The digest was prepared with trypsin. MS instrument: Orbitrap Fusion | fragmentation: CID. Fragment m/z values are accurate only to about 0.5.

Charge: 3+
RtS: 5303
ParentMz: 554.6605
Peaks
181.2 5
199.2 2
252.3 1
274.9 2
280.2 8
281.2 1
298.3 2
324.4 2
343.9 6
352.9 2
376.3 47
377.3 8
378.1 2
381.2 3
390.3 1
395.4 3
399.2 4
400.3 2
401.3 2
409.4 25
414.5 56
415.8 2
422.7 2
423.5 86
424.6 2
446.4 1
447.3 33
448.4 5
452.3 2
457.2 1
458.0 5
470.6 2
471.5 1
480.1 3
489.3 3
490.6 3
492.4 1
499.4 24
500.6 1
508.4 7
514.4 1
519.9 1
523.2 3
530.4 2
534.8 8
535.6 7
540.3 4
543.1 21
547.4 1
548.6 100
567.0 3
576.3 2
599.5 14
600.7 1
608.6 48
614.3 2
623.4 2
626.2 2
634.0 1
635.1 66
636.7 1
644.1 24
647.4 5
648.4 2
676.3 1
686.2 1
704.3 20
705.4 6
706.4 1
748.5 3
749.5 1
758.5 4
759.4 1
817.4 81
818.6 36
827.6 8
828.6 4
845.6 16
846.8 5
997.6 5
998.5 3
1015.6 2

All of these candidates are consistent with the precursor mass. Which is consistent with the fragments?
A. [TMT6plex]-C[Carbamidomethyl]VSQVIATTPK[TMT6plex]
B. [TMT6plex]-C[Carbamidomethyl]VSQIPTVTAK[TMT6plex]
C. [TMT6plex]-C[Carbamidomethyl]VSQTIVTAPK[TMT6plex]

B - [TMT6plex]-C[Carbamidomethyl]VSQIPTVTAK[TMT6plex].

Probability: 0.99
Fragment ions:
324.4 y4++
376.3 y1
377.3 y1 M+1
409.4 b5++
414.5 y6-H2O++
423.5 y6++
447.3 y2
448.4 y2 M+1
480.1 y7++
489.3 b2
499.4 b7-H2O++
508.4 b7++
530.4 y3-H2O
534.8 y8-H2O++
576.3 b3
599.5 b9-H2O++
608.6 b9++
635.1 b10-H2O++
644.1 b10++
704.3 b4
705.4 b4 M+1
748.5 y5
749.5 y5 M+1
817.4 b5
818.6 b5 M+1
827.6 y6-H2O
845.6 y6
997.6 b7-H2O
998.5 b7-H2O M+1